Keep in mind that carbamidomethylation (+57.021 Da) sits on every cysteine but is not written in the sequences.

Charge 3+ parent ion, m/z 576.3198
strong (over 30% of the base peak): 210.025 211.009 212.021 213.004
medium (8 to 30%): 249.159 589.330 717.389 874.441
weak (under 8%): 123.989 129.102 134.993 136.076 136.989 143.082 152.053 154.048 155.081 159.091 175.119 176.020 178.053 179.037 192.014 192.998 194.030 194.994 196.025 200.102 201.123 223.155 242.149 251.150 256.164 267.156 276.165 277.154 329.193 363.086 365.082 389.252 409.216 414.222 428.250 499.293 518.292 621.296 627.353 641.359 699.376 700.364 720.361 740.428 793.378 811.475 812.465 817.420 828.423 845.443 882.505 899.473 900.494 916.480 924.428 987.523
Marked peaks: y1 +R (175.119); y2 +T (276.165); y3 +L (389.252); y4 +E (518.292); y5 +A (589.330); y6 +Q (717.389); y7 +Q (845.443); y8 +A (916.480); y9 +A (987.523); b2 +AA (143.082); b3 +L (256.164); b6 +QKE (641.359); b7 +V (740.428); b8 +A (811.475); b9 +A (882.505); y6-H2O (699.376); y6-NH3 (700.364); y7-NH3 (828.423); y7-H2O++ (414.222)
Top hit: AALQKEVAAQQAELTR - confident
Mods: none | Calculated mass: 1725.9373 Da | Precursor error: +0.1 ppm | Backbone bonds with an ion: 12 of 15 | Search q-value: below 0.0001 | From protein: B-type flagellin (fliC, P72151) | Location: 110-125 | Organism: Pseudomonas aeruginosa | Measured neutral mass: 1725.938 Da

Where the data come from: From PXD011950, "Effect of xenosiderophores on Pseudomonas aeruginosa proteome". The specimen is from Pseudomonas aeruginosa PAO1. Digestion of the proteins employed trypsin. What were the spectra measured on? Q Exactive.